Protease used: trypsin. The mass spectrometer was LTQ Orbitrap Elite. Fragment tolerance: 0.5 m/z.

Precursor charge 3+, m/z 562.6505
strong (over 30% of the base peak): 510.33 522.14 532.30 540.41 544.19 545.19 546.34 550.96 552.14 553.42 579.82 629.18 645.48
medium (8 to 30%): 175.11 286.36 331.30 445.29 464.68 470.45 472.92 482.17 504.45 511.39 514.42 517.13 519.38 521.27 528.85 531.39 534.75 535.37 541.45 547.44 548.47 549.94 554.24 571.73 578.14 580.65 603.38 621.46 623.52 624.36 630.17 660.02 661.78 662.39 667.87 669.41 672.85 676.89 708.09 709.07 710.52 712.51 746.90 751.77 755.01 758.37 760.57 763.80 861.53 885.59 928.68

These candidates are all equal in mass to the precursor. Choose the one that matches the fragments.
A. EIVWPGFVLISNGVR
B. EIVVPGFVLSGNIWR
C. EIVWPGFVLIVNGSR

The answer is A, EIVWPGFVLISNGVR.

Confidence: very high, 99%
What each peak is: y1 (175.11); y3 (331.30); y4 (445.29); b4-18 (510.33); b4-18 M+1 (511.39); b9^2 (521.27); y10^2 (531.39); y5 (532.30); b10^2 (578.14); y11^2 (579.82); b11^2 (621.46); y6 (645.48); y12^2 (672.85); y7 (758.37); b8 (928.68)